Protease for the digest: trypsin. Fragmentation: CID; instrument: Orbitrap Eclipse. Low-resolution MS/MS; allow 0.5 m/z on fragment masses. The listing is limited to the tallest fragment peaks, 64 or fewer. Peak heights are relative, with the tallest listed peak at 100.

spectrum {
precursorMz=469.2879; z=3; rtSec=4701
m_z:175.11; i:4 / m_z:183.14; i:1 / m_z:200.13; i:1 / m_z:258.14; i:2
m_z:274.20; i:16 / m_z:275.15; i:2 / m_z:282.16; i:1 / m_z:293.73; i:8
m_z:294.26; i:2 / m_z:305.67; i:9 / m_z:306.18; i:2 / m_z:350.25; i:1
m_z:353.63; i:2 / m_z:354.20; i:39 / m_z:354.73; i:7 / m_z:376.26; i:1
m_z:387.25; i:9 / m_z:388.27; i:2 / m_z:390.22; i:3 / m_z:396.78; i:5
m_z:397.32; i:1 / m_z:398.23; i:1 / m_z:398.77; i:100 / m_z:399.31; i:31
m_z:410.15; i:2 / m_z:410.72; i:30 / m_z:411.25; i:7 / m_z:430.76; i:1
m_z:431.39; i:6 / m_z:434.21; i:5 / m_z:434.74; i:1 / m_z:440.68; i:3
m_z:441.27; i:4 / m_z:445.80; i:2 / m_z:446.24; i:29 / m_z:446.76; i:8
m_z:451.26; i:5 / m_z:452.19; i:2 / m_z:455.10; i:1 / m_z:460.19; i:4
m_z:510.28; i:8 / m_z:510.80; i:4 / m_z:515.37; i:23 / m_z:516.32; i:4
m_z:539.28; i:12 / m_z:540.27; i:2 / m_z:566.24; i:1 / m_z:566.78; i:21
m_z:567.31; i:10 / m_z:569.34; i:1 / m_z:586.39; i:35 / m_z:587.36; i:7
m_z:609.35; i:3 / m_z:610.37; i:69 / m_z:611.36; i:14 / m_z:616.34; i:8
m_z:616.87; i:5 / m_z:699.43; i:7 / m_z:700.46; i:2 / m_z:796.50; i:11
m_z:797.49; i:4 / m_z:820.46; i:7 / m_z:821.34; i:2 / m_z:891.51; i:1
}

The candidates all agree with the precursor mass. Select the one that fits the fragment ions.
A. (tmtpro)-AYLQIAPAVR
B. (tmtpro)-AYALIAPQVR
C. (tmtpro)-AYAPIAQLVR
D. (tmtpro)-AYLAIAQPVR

Option C. Count of matched b and y ions: 6 for A, 9 for B, 17 for C and 6 for D.

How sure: very strong
Explained peaks: {"y1": 175.11, "y2": 274.20, "y5++": 293.73, "b3++": 305.67, "b4++": 354.20, "y3": 387.25, "y3 M+1": 388.27, "y7++": 398.77, "b5++": 410.72, "y8++": 434.21, "b6++": 446.24, "b7++": 510.28, "y4": 515.37, "y4 M+1": 516.32, "b2": 539.28, "b2 M+1": 540.27, "b8++": 566.78, "y5": 586.39, "y5 M+1": 587.36, "b3": 610.37, "b3 M+1": 611.36, "b9++": 616.34, "y6": 699.43, "y6 M+1": 700.46, "y7": 796.50, "y7 M+1": 797.49, "b5": 820.46, "b5 M+1": 821.34, "b6": 891.51}